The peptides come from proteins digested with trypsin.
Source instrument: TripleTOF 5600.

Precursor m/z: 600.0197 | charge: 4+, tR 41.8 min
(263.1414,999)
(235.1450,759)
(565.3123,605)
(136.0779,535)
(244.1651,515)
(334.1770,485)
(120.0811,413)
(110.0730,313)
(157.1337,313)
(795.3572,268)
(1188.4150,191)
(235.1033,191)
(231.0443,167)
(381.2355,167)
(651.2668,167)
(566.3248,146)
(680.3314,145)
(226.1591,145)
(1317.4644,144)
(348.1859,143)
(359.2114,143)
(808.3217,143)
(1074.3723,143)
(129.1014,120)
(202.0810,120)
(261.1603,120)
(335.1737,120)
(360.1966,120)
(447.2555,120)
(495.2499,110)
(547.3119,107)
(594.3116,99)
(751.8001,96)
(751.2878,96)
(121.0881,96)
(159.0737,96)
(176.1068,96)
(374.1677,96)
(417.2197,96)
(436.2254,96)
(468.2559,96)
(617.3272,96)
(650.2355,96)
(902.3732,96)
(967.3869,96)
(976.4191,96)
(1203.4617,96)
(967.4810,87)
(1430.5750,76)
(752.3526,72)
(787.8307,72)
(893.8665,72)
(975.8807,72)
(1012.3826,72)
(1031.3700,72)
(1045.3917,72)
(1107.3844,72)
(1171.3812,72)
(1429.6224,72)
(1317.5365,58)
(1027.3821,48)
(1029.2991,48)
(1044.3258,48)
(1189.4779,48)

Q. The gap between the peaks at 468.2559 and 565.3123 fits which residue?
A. gap=97.0564; residue=proline (P); residue mass=97.0528

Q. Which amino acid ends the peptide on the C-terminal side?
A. Lysine [K].

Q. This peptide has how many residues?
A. It contains 19 residues.

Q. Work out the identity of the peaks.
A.
- y2, 244.1651
- y4, 468.2559
- y5, 565.3123
- y6, 680.3314
- y7, 795.3572
- y8, 1203.4617
- y9, 1317.4644
- y10, 1430.5750
- y12^2, 808.3217
- y14^2, 902.3732
- b2, 263.1414
- b3, 334.1770
- b4, 447.2555
- b9, 967.4810
- y1-H2O, 129.1014
- y9-H2O^2, 650.2355
- y14-NH3^2, 893.8665
- y15-NH3^2, 967.3869
- a2, 235.1450
- int SN, 202.0810
- int IF, 261.1603
- int TSNA, 374.1677
- imm. H, 110.0730
- imm. F, 120.0811
- imm. Y, 136.0779

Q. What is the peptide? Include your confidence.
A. VYAIFTSNAINC[+305.0682]DDPSHPK
How sure: 0.90
Other candidates: none

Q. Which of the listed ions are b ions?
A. b2, b3, b4 and b9.

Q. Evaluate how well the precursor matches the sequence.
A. The computed m/z is 600.0176; the error is therefore +3.5 ppm.

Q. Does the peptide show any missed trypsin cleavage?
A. None present.